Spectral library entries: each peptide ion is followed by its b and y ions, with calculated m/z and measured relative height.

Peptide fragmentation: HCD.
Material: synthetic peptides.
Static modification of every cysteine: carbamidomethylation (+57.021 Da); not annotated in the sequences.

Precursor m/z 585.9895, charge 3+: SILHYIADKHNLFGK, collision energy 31
147.113 23 y1
201.123 89 b2
204.134 33 y2
314.207 8 b3
351.203 26 y3
358.198 55 y6^2
422.245 61 y7^2
451.266 32 b4
464.287 12 y4
479.759 4 y8^2
515.277 16 y9^2
571.819 27 y10^2
578.330 37 y5
589.819 6 b10^2
614.330 26 b5
646.841 8 b11^2
653.351 80 y11^2
703.383 7 b12^2
715.389 51 y6
721.881 100 y12^2
727.414 16 b6
776.917 11 b13^2
778.423 77 y13^2
798.451 8 b7
805.428 7 b14^2
843.484 14 y7
913.478 34 b8
958.510 16 y8
1029.548 23 y9
1041.573 8 b9
1142.632 18 y10
1305.695 18 y11

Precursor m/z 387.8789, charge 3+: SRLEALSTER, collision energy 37
175.119 51 y1
243.637 1 b4^2
244.140 22 b2
304.162 15 y2
357.224 11 b3
405.209 22 y3
486.267 100 b4
492.241 74 y4
557.304 51 b5
605.325 7 y5
670.388 4 b6
676.362 1 y6

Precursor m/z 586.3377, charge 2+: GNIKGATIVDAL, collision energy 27
132.102 44 y1
172.072 15 b2
203.139 57 y2
285.156 15 b3
318.166 24 y3
321.682 2 b7^2
378.224 15 b8^2
413.251 6 b4
417.234 9 y4
427.758 31 b9^2
485.272 73 b10^2
520.790 12 b11^2
541.309 22 b6
642.357 40 b7
755.441 100 b8
854.509 36 b9
969.536 81 b10
1040.573 28 b11

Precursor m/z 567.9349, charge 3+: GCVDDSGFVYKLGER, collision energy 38
175.119 41 y1
218.059 78 b2
304.162 8 y2
361.183 33 y3
383.216 5 y6^2
432.751 7 y7^2
474.267 41 y4
506.285 8 y8^2
534.795 10 y9^2
578.311 21 y10^2
602.362 44 y5
635.825 9 y11^2
693.338 22 y12^2
742.873 8 y13^2
765.425 100 y6
864.494 55 y7
1011.562 16 y8
1068.584 25 y9
1155.616 13 y10
1270.643 8 y11
1385.670 5 y12

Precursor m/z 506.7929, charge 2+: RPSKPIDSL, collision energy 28
132.102 7 y1
219.134 28 y2
254.161 9 b2
283.674 4 b5^2
334.161 10 y3
340.216 25 b6^2
341.193 7 b3
397.730 100 b7^2
428.742 2 y8^2
441.246 59 b8^2
469.288 39 b4
544.298 23 y5
679.425 49 b6
759.425 2 y7
794.452 31 b7
856.477 10 y8
881.484 4 b8

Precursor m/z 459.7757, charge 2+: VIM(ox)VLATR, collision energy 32
175.119 28 y1
213.160 31 b2
276.167 8 y2
347.204 29 y3
353.699 7 y6^2
360.195 36 b3
410.241 8 y7^2
460.288 72 y4
559.356 100 y5
643.385 37 b6
706.392 96 y6
819.476 7 y7

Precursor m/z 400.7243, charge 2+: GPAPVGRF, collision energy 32
155.081 71 b2
166.086 4 y1
226.119 13 b3
288.169 21 y5^2
322.187 1 y2
379.209 17 y3
478.277 24 y4
575.330 100 y5
646.367 41 y6

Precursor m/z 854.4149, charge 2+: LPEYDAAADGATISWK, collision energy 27
147.113 8 y1
211.144 14 b2
333.192 10 y2
340.187 19 b3
420.224 22 y3
618.277 13 b5
634.356 8 y5
689.314 14 b6
760.351 9 b7
762.414 20 y7
797.873 100 y15^2
877.441 20 y8
946.415 12 b9
948.479 51 y9
1019.516 48 y10
1090.553 30 y11
1175.521 8 b12
1205.580 22 y12
1368.643 42 y13
1497.686 27 y14